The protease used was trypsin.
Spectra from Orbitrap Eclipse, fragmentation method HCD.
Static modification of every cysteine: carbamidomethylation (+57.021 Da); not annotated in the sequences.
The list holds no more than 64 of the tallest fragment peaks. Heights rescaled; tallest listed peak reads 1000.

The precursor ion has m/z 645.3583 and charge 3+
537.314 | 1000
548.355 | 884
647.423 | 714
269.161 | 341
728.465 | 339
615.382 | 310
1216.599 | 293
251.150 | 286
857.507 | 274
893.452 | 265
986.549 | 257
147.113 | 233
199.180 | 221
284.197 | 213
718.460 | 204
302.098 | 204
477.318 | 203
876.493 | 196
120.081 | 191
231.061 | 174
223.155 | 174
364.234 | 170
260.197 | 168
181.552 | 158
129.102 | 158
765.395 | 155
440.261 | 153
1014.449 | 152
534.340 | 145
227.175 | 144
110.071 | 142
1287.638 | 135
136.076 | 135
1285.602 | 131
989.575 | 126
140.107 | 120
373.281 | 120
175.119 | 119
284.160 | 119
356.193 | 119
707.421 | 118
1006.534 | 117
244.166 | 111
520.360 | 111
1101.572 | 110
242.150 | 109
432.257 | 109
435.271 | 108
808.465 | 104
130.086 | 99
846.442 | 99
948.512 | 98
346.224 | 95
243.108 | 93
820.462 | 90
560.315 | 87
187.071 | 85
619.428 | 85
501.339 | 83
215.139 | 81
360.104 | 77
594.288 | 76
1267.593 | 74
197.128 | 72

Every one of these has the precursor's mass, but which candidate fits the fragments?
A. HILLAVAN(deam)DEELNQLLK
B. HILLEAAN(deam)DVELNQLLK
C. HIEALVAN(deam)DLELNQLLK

HILLAVAN(deam)DEELNQLLK, candidate A.

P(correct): 99%
Annotation:
| m/z | ion |
|---|---|
| 110.071 | H immonium |
| 129.102 | y(1)-H2O |
| 130.086 | y(1)-NH3 |
| 147.113 | y(1) |
| 187.071 | AN(deam) internal |
| 199.180 | IL-CO internal |
| 223.155 | a(2) |
| 227.175 | IL internal |
| 231.061 | N(deam)D internal |
| 242.150 | QL internal |
| 243.108 | NQ internal |
| 251.150 | b(2) |
| 260.197 | y(2) |
| 284.197 | LAV internal |
| 302.098 | AN(deam)D internal |
| 346.224 | b(3)-H2O |
| 356.193 | LNQ internal |
| 360.104 | N(deam)DE internal |
| 364.234 | b(3) |
| 373.281 | y(3) |
| 477.318 | b(4) |
| 501.339 | y(4) |
| 520.360 | a(5) |
| 548.355 | b(5) |
| 615.382 | y(5) |
| 619.428 | a(6) |
| 647.423 | b(6) |
| 718.460 | b(7) |
| 728.465 | y(6) |
| 857.507 | y(7) |
| 948.512 | b(9) |
| 986.549 | y(8) |
| 1101.572 | y(9) |
| 1216.599 | y(10) |
| 1287.638 | y(11) |